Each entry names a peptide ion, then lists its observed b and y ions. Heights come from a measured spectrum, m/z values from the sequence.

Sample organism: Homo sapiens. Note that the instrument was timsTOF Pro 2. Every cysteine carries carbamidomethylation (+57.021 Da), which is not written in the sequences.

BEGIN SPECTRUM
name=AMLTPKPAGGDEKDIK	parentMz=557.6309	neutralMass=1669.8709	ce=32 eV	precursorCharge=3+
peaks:
[316.169, 94] [b3]
[417.217, 76] [b4]
[515.264, 82] [y10^2]
[627.838, 55] [y12^2]
[632.361, 100] [y5]
[678.362, 91] [y13^2]
[861.431, 45] [y8]
[1029.521, 82] [y10]
[1157.616, 43] [y11]
END SPECTRUM

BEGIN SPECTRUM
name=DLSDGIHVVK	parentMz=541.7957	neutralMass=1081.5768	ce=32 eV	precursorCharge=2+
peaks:
[316.150, 36] [b3]
[345.250, 61] [y3]
[482.309, 32] [y4]
[488.199, 33] [b5]
[652.414, 76] [y6]
[738.342, 32] [b7]
[767.441, 32] [y7]
[837.410, 43] [b8]
[854.473, 100] [y8]
[936.479, 22] [b9]
[967.557, 23] [y9]
END SPECTRUM

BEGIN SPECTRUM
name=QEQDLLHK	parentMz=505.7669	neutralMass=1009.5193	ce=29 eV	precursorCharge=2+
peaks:
[284.172, 53] [y2]
[397.256, 63] [y3]
[501.194, 100] [b4]
[625.367, 34] [y5]
[753.425, 66] [y6]
[864.421, 50] [b7]
[882.468, 67] [y7]
END SPECTRUM

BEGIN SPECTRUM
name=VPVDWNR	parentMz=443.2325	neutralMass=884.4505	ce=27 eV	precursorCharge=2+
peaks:
[289.162, 22] [y2]
[475.241, 81] [y3]
[590.268, 65] [y4]
[689.337, 100] [y5]
[786.389, 29] [y6]
END SPECTRUM

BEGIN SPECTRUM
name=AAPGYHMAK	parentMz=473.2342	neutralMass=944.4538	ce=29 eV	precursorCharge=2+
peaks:
[349.190, 19] [y3]
[486.249, 39] [y4]
[649.313, 24] [y5]
[706.334, 72] [y6]
[728.318, 24] [b7]
[803.387, 100] [y7]
END SPECTRUM

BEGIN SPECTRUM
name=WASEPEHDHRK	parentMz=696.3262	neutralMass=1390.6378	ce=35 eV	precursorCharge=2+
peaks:
[440.273, 87] [y3]
[555.300, 76] [y4]
[692.359, 91] [y5]
[918.454, 26] [y7]
[952.380, 100] [b8]
[1047.497, 43] [y8]
[1134.529, 42] [y9]
END SPECTRUM

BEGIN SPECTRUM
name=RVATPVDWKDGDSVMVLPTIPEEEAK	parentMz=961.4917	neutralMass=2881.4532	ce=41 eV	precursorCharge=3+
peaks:
[428.262, 39] [b4]
[584.809, 100] [b10^2]
[624.383, 79] [b6]
[670.833, 71] [b12^2]
[702.330, 38] [y6]
[714.349, 25] [b13^2]
[739.410, 53] [b7]
[763.884, 89] [b14^2]
[815.415, 51] [y7]
[878.938, 59] [b16^2]
[935.480, 81] [b17^2]
[984.006, 53] [b18^2]
[1013.515, 26] [y9]
[1072.533, 47] [y19^2]
[1126.599, 44] [y10]
[1225.632, 28] [b11]
[1225.667, 39] [y11]
END SPECTRUM

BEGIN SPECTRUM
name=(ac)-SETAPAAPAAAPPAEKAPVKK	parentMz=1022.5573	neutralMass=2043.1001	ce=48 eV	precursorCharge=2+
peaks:
[431.177, 83] [b4]
[670.304, 62] [b7]
[1064.646, 100] [y10]
[1135.683, 62] [y11]
[1374.810, 65] [y14]
[1613.937, 32] [y17]
END SPECTRUM